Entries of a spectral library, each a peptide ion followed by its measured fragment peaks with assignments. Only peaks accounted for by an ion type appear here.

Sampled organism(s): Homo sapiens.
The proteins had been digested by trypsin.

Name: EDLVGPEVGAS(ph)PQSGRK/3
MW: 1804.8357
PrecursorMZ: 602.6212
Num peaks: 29
245.078 7 b2
340.155 9 b3-H2O
358.164 31 b3
383.193 8 int(VGPE)
435.232 15 y9-H3PO4²⁺
447.265 14 y4
533.751 25 y10²⁺
549.287 21 y11-H3PO4²⁺
575.318 13 y5
589.274 9 y11-H2O²⁺
597.812 27 y12-H3PO4²⁺
626.323 80 y13-H3PO4²⁺
646.800 18 y12²⁺
666.797 10 y13-NH3²⁺
672.383 17 y6
675.314 100 y13²⁺
675.860 8 y14-H3PO4²⁺
676.363 9 y14-H3PO4²⁺ M+1
715.845 11 y14-H2O²⁺
724.855 8 y14²⁺
725.352 14 y14²⁺ M+1
741.402 12 y7-H3PO4
812.429 6 y8-H3PO4
821.394 7 b8-H2O
839.372 6 y7
869.460 9 y9-H3PO4
870.462 9 y9-H3PO4 M+1
967.435 9 y9
1048.494 6 y10-H2O
Estimated probability: 0.99